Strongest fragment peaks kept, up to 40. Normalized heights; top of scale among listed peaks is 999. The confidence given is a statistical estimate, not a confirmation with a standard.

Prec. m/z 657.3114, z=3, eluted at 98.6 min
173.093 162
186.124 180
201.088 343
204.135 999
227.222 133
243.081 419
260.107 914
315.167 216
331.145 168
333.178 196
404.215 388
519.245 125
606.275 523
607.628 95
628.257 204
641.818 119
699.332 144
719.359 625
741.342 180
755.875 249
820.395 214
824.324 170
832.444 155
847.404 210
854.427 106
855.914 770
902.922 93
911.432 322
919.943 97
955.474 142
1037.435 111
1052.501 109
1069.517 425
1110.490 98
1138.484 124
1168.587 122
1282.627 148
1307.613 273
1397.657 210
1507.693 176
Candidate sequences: no reliable match
Observed mass: 1968.912 Da

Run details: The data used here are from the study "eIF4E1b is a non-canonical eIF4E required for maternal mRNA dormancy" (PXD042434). This sample is of Danio rerio origin. Digested with trypsin. Fragmentation method: HCD.